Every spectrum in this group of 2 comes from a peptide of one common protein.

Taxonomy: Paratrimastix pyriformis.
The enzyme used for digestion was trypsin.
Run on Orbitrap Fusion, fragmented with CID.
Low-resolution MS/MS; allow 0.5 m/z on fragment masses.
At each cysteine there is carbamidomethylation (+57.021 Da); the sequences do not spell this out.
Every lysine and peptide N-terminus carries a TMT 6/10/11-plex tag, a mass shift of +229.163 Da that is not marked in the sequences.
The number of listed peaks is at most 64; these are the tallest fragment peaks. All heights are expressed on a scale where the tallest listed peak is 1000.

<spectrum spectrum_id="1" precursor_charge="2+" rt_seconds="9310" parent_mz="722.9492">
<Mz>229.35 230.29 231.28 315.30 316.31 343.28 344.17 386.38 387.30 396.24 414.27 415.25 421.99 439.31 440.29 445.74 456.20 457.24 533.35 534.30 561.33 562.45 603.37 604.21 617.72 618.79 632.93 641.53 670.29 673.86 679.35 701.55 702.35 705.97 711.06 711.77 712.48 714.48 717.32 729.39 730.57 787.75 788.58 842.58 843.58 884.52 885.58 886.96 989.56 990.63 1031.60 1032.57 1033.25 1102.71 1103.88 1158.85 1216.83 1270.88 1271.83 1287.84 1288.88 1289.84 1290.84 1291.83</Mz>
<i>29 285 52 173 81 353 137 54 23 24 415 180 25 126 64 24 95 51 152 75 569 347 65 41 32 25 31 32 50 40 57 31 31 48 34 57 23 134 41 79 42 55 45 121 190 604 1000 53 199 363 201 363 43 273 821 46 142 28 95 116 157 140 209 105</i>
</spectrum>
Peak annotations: 456.20 (y4) | 603.37 (y5) | 884.52 (y8) | 1031.60 (y9) | 1102.71 (y10) | 343.28 (b1) | 414.27 (b2) | 561.33 (b3) | 729.39 (b5) | 842.58 (b6) | 989.56 (b7) | 1270.88 (b10) | 439.31 (y4-NH3) | 396.24 (b2-H2O) | 315.30 (a1) | 386.38 (a2) | 533.35 (a3) | 730.57 (b5 13C)
First choice: IAFPALFPALR
Estimated confidence: 0.99
Alternatives: none close

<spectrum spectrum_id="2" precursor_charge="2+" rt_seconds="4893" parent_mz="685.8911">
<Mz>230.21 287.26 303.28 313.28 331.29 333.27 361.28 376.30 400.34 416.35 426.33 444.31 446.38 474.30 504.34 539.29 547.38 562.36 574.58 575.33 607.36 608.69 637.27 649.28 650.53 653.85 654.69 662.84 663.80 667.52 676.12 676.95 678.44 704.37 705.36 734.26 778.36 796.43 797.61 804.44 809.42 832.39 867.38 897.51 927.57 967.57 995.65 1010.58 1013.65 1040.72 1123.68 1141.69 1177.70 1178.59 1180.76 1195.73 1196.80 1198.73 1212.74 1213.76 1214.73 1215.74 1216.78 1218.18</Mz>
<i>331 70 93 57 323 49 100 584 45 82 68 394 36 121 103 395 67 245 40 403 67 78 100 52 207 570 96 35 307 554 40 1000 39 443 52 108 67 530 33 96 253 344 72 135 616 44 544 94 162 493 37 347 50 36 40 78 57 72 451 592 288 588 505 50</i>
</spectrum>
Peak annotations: 376.30 (y1) | 539.29 (y2) | 667.52 (y3) | 796.43 (y4) | 927.57 (y5) | 1040.72 (y6) | 331.29 (b1) | 444.31 (b2) | 575.33 (b3) | 704.37 (b4) | 832.39 (b5) | 995.65 (b6) | 649.28 (y3-H2O) | 650.53 (y3-NH3) | 778.36 (y4-H2O) | 426.33 (b2-H2O) | 303.28 (a1) | 416.35 (a2) | 547.38 (a3) | 804.44 (a5) | 967.57 (a6) | 676.95 (parent-H2O++) | 705.36 (b4 13C) | 797.61 (y4 13C)
First choice: TLMEQYK
Estimated confidence: 0.99
Alternatives: none close

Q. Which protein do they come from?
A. non-specific serine/threonine protein kinase (PAPYR_9450, A0ABQ8U8A2).

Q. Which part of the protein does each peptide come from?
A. TLMEQYK (419-425), IAFPALFPALR (510-520).

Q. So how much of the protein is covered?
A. They cover 2% of the protein, 18 of its 923 residues.